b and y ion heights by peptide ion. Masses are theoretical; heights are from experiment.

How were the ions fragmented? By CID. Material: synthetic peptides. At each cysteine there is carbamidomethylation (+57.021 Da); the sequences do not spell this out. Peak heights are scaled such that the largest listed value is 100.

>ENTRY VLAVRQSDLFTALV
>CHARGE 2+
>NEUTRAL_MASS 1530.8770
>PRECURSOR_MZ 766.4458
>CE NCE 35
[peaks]
m=231.170 h=2 (y2)
m=284.197 h=1 (b3)
m=302.207 h=2 (y3)
m=383.265 h=1 (b4)
m=403.255 h=4 (y4)
m=435.246 h=1 (b8²⁺)
m=539.366 h=2 (b5)
m=550.324 h=6 (y5)
m=565.322 h=2 (b10²⁺)
m=575.317 h=1 (y10²⁺)
m=615.846 h=10 (b11²⁺)
m=624.851 h=1 (y11²⁺)
m=651.364 h=85 (b12²⁺)
m=660.370 h=1 (y12²⁺)
m=663.408 h=4 (y6)
m=667.425 h=7 (b6)
m=707.906 h=100 (b13²⁺)
m=716.912 h=1 (y13²⁺)
m=754.457 h=1 (b7)
m=778.435 h=1 (y7)
m=865.467 h=1 (y8)
m=869.484 h=3 (b8)
m=982.568 h=12 (b9)
m=993.525 h=1 (y9)
m=1129.636 h=17 (b10)
m=1149.626 h=1 (y10)
m=1230.684 h=5 (b11)
m=1248.695 h=1 (y11)
m=1301.721 h=12 (b12)
m=1319.732 h=1 (y12)
m=1414.805 h=1 (b13)
m=1432.816 h=1 (y13)
END

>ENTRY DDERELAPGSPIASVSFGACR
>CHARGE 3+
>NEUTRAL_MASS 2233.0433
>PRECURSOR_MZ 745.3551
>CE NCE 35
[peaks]
m=231.061 h=1 (b2)
m=232.108 h=1 (y4²⁺)
m=323.127 h=1 (b5²⁺)
m=335.150 h=8 (y2)
m=349.158 h=1 (y6²⁺)
m=360.104 h=1 (b3)
m=406.187 h=13 (y3)
m=415.188 h=2 (b7²⁺)
m=442.208 h=2 (y8²⁺)
m=463.208 h=42 (y4)
m=477.727 h=3 (y9²⁺)
m=492.225 h=2 (b9²⁺)
m=516.205 h=5 (b4)
m=534.269 h=2 (y10²⁺)
m=535.741 h=22 (b10²⁺)
m=582.795 h=16 (y11²⁺)
m=584.267 h=9 (b11²⁺)
m=610.277 h=36 (y5)
m=626.311 h=5 (y12²⁺)
m=640.810 h=24 (b12²⁺)
m=645.247 h=6 (b5)
m=697.309 h=99 (y6)
m=703.348 h=100 (y14²⁺)
m=719.844 h=19 (b14²⁺)
m=738.867 h=9 (y15²⁺)
m=758.332 h=13 (b6)
m=769.378 h=28 (b15²⁺)
m=796.377 h=15 (y7)
m=829.369 h=83 (b7)
m=859.930 h=3 (y17²⁺)
m=883.409 h=26 (y8)
m=886.429 h=26 (b17²⁺)
m=914.939 h=31 (b18²⁺)
m=926.421 h=4 (b8)
m=937.981 h=6 (y18²⁺)
m=954.446 h=15 (y9)
m=983.443 h=2 (b9)
m=1002.502 h=3 (y19²⁺)
m=1060.016 h=4 (y20²⁺)
m=1067.530 h=3 (y10)
m=1070.475 h=30 (b10)
m=1164.583 h=7 (y11)
m=1167.528 h=1 (b11)
m=1251.615 h=2 (y12)
m=1280.612 h=3 (b12)
m=1308.636 h=1 (y13)
m=1351.649 h=1 (b13)
m=1405.689 h=1 (y14)
m=1438.681 h=1 (b14)
m=1537.749 h=1 (b15)
END

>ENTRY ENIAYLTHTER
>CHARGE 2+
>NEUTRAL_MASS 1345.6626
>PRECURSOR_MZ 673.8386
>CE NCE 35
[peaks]
m=244.093 h=17 (b2)
m=304.162 h=5 (y2)
m=322.162 h=1 (y5²⁺)
m=357.177 h=16 (b3)
m=378.704 h=1 (y6²⁺)
m=405.209 h=20 (y3)
m=428.214 h=12 (b4)
m=460.235 h=7 (y7²⁺)
m=495.754 h=19 (y8²⁺)
m=522.261 h=1 (b9²⁺)
m=542.268 h=41 (y4)
m=552.296 h=28 (y9²⁺)
m=591.277 h=14 (b5)
m=609.317 h=14 (y10²⁺)
m=643.316 h=91 (y5)
m=704.361 h=9 (b6)
m=756.400 h=92 (y6)
m=805.409 h=6 (b7)
m=919.463 h=100 (y7)
m=942.468 h=8 (b8)
m=990.500 h=84 (y8)
m=1043.516 h=5 (b9)
m=1103.584 h=10 (y9)
m=1172.558 h=8 (b10)
END

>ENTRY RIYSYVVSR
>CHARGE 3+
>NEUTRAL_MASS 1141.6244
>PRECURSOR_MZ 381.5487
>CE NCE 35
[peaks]
m=131.579 h=1 (y2²⁺)
m=175.119 h=13 (y1)
m=181.113 h=12 (y3²⁺)
m=217.132 h=4 (b3²⁺)
m=230.648 h=21 (y4²⁺)
m=262.151 h=20 (y2)
m=270.192 h=6 (b2)
m=312.179 h=6 (y5²⁺)
m=342.179 h=17 (b5²⁺)
m=361.219 h=100 (y3)
m=391.713 h=76 (b6²⁺)
m=433.256 h=3 (b3)
m=437.227 h=2 (y7²⁺)
m=441.248 h=29 (b7²⁺)
m=460.288 h=38 (y4)
m=484.764 h=14 (b8²⁺)
m=493.769 h=4 (y8²⁺)
m=520.288 h=15 (b4)
m=623.351 h=2 (y5)
m=683.351 h=59 (b5)
m=710.383 h=1 (y6)
m=782.420 h=13 (b6)
m=881.488 h=1 (b7)
END

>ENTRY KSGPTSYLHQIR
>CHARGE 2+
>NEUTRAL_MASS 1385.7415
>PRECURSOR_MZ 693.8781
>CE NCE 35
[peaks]
m=216.134 h=4 (b2)
m=273.156 h=2 (b3)
m=279.648 h=1 (b6²⁺)
m=288.203 h=11 (y2)
m=361.179 h=3 (b7²⁺)
m=370.208 h=3 (b4)
m=415.238 h=5 (y6²⁺)
m=416.262 h=27 (y3)
m=458.754 h=7 (y7²⁺)
m=471.256 h=8 (b5)
m=486.251 h=2 (b9²⁺)
m=509.277 h=7 (y8²⁺)
m=550.280 h=11 (b10²⁺)
m=553.320 h=74 (y4)
m=557.804 h=20 (y9²⁺)
m=558.288 h=30 (b6)
m=586.315 h=92 (y10²⁺)
m=606.822 h=11 (b11²⁺)
m=629.831 h=100 (y11²⁺)
m=666.405 h=66 (y5)
m=721.352 h=9 (b7)
m=829.468 h=55 (y6)
m=834.436 h=27 (b8)
m=916.500 h=40 (y7)
m=971.495 h=19 (b9)
m=1017.548 h=14 (y8)
m=1099.553 h=8 (b10)
m=1114.600 h=22 (y9)
m=1171.622 h=30 (y10)
m=1212.637 h=14 (b11)
m=1258.654 h=32 (y11)
END

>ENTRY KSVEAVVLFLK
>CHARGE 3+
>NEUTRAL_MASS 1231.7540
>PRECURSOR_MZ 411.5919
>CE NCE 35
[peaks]
m=147.113 h=7 (y1)
m=158.105 h=1 (b3²⁺)
m=204.136 h=1 (y3²⁺)
m=216.134 h=1 (b2)
m=258.145 h=4 (b5²⁺)
m=260.197 h=20 (y2)
m=260.678 h=20 (y4²⁺)
m=307.679 h=71 (b6²⁺)
m=310.213 h=93 (y5²⁺)
m=315.203 h=2 (b3)
m=357.213 h=75 (b7²⁺)
m=359.747 h=24 (y6²⁺)
m=395.265 h=8 (y7²⁺)
m=407.265 h=35 (y3)
m=413.755 h=1 (b8²⁺)
m=444.245 h=12 (b4)
m=487.289 h=11 (b9²⁺)
m=509.321 h=1 (y9²⁺)
m=515.282 h=80 (b5)
m=520.349 h=85 (y4)
m=543.832 h=6 (b10²⁺)
m=552.837 h=3 (y10²⁺)
m=614.351 h=75 (b6)
m=619.418 h=100 (y5)
m=713.419 h=24 (b7)
m=718.486 h=3 (y6)
m=789.523 h=1 (y7)
m=826.503 h=1 (b8)
m=918.566 h=1 (y8)
m=973.572 h=1 (b9)
END

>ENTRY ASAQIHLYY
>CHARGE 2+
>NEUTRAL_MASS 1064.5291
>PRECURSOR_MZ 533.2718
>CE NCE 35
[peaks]
m=159.076 h=2 (b2)
m=182.081 h=33 (y1)
m=230.114 h=1 (b3)
m=298.147 h=1 (y4²⁺)
m=345.145 h=15 (y2)
m=354.689 h=1 (y5²⁺)
m=358.172 h=6 (b4)
m=361.203 h=1 (b7²⁺)
m=418.719 h=1 (y6²⁺)
m=442.735 h=34 (b8²⁺)
m=454.237 h=23 (y7²⁺)
m=458.229 h=5 (y3)
m=471.256 h=8 (b5)
m=497.753 h=5 (y8²⁺)
m=595.287 h=22 (y4)
m=608.315 h=11 (b6)
m=708.372 h=21 (y5)
m=721.399 h=19 (b7)
m=836.430 h=12 (y6)
m=884.462 h=100 (b8)
m=907.467 h=20 (y7)
m=994.499 h=2 (y8)
END

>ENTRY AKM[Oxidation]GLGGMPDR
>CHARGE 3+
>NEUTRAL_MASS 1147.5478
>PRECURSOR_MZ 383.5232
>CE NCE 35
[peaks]
m=175.119 h=68 (y1)
m=194.103 h=100 (y3²⁺)
m=200.139 h=12 (b2)
m=202.602 h=1 (b4²⁺)
m=259.144 h=10 (b5²⁺)
m=259.623 h=19 (y4²⁺)
m=287.655 h=5 (b6²⁺)
m=288.134 h=6 (y5²⁺)
m=290.146 h=18 (y2)
m=316.645 h=21 (y6²⁺)
m=347.175 h=7 (b3)
m=373.187 h=20 (y7²⁺)
m=381.685 h=1 (b8²⁺)
m=387.199 h=45 (y3)
m=401.697 h=4 (y8²⁺)
m=404.196 h=6 (b4)
m=430.212 h=3 (b9²⁺)
m=475.215 h=30 (y9²⁺)
m=487.725 h=7 (b10²⁺)
m=517.280 h=74 (b5)
m=518.239 h=37 (y4)
m=539.263 h=42 (y10²⁺)
m=574.302 h=17 (b6)
m=575.261 h=15 (y5)
m=631.323 h=21 (b7)
m=632.282 h=27 (y6)
m=745.366 h=1 (y7)
m=762.364 h=31 (b8)
m=949.423 h=1 (y9)
m=974.443 h=1 (b10)
END

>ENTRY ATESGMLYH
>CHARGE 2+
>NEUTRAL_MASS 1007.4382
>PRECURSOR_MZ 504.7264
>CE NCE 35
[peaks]
m=156.077 h=85 (y1)
m=173.092 h=18 (b2)
m=282.136 h=7 (y4²⁺)
m=302.135 h=8 (b3)
m=310.647 h=4 (y5²⁺)
m=319.140 h=26 (y2)
m=354.163 h=3 (y6²⁺)
m=389.167 h=29 (b4)
m=418.684 h=37 (y7²⁺)
m=432.224 h=44 (y3)
m=446.188 h=31 (b5)
m=469.208 h=51 (y8²⁺)
m=563.265 h=23 (y4)
m=577.229 h=12 (b6)
m=620.286 h=73 (y5)
m=690.313 h=9 (b7)
m=707.318 h=80 (y6)
m=836.361 h=100 (y7)
m=853.376 h=86 (b8)
END